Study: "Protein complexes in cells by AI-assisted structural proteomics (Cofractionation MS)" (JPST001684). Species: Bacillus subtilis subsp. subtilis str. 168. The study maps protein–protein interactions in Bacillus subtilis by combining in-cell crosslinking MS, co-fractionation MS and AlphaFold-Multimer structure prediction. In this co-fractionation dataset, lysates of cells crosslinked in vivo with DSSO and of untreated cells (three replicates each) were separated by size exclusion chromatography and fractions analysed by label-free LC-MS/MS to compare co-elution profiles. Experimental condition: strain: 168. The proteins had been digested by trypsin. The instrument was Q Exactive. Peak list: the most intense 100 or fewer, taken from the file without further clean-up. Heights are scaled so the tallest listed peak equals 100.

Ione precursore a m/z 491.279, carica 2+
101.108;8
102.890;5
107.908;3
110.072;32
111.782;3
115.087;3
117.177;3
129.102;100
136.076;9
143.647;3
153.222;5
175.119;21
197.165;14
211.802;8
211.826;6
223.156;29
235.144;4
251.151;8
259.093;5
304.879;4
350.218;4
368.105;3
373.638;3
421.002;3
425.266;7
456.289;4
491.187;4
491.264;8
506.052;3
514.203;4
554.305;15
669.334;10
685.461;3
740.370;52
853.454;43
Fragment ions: 175.12 -> y(1); 425.27 -> y(3); 554.31 -> y(4); 669.33 -> y(5); 740.37 -> y(6); 853.45 -> y(7); 101.11 -> a(1); 223.16 -> int. IH-28; 251.15 -> int. IH; 110.07 -> immonium H
Hits:
- KLADEIHR (prob. 99%)
Elemental formula: C42H72N14O13
Calculated monoisotopic mass: 980.5403 Da
Bonds covered: 6 of 7
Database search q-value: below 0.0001
Organism: Bacillus subtilis
Observed mass: 980.543 Da
Residues whose order the peaks leave open: I6-H7